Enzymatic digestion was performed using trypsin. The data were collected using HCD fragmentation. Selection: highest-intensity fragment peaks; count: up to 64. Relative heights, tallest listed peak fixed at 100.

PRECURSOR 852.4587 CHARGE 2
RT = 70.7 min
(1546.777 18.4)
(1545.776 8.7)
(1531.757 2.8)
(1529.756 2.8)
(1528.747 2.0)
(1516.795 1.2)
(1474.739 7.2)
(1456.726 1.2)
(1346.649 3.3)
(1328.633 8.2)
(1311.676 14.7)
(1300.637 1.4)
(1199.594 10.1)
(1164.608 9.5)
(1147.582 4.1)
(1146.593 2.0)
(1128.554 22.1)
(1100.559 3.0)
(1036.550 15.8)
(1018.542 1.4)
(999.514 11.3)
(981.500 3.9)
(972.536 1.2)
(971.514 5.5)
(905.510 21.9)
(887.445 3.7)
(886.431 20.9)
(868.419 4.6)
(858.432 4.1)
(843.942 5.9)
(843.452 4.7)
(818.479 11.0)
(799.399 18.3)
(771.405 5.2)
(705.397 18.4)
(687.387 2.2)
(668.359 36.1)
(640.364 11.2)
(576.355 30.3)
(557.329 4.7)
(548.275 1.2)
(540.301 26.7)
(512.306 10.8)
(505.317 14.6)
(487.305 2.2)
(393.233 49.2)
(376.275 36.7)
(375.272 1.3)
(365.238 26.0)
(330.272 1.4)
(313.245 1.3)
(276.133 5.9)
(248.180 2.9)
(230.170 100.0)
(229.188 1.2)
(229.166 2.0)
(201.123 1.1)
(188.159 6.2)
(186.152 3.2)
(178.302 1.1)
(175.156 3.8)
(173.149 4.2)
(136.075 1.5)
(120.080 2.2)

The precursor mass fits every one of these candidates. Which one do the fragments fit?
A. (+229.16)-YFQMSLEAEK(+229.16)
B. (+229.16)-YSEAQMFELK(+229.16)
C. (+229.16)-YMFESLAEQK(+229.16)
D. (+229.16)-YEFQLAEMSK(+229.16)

Answer: A
How many b and y ions does each candidate match? 18 for A, 4 for B, 4 for C and 4 for D.

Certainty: high
Assigned peaks:
120.080 Imm-F
136.075 Imm-Y
201.123 int SL
230.170 cleaved tag
276.133 int FQ
365.238 a_1+
376.275 y_1+
393.233 b_1+
487.305 y_2-H2O+
505.317 y_2+
512.306 a_2+
540.301 b_2+
576.355 y_3+
640.364 a_3+
668.359 b_3+
687.387 y_4-H2O+
705.397 y_4+
771.405 a_4+
799.399 b_4+
818.479 y_5+
843.452 prec-H2O++
843.942 prec-NH3++
858.432 a_5+
868.419 b_5-H2O+
886.431 b_5+
905.510 y_6+
971.514 a_6+
981.500 b_6-H2O+
999.514 b_6+
1018.542 y_7-H2O+
1036.550 y_7+
1100.559 a_7+
1128.554 b_7+
1146.593 y_8-H2O+
1147.582 y_8-NH3+
1164.608 y_8+
1199.594 b_8+
1300.637 a_9+
1311.676 y_9+
1328.633 b_9+